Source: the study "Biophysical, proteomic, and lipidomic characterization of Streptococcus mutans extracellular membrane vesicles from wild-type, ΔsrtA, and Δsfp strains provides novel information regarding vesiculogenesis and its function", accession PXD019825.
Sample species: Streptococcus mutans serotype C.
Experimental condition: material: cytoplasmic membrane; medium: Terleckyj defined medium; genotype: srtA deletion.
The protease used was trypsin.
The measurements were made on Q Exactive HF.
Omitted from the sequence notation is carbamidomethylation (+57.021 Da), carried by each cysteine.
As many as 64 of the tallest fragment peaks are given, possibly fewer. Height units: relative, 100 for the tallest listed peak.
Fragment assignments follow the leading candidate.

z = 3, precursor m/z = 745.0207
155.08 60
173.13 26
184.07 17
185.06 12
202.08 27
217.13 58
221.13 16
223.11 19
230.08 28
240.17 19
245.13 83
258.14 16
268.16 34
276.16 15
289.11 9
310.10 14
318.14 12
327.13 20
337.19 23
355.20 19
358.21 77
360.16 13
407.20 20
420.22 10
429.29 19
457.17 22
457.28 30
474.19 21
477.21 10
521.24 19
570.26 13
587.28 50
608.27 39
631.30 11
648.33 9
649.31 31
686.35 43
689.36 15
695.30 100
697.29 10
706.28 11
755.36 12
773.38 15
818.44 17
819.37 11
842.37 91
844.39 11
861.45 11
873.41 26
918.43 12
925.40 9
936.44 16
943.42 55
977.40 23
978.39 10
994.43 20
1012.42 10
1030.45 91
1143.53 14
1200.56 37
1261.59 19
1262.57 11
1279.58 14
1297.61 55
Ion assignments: 155.08 int(PG), 202.08 a2, 217.13 int(PF-CO), 230.08 b2, 245.13 int(PF), 258.14 y2-H2O, 268.16 int(PGL), 276.16 y2, 289.11 int(SSN), 310.10 b3-NH3, 318.14 int(YPG), 327.13 b3, 355.20 int(PGLS), 358.21 int(PFL), 360.16 int(DPF), 407.20 y3, 457.17 b4-NH3, 457.28 int(PFLV), 474.19 b4, 521.24 y4, 570.26 b5-NH3, 587.28 b5, 608.27 y5, 649.31 y12 2+, 686.35 b6, 695.30 y6, 773.38 b7, 842.37 y7, 918.43 b8-H2O, 925.40 y8-H2O, 936.44 b8, 943.42 y8, 1030.45 y9, 1143.53 y10, 1200.56 y11, 1297.61 y12
Proposed peptides: {"NDPFLVSYPGLSTFSSNMEK": "99%"}
Mods: none | Monoisotopic mass: 2232.0409 Da | Bonds covered: 17 of 19 | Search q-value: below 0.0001 | Organism: Streptococcus mutans | Measured neutral mass: 2232.040 Da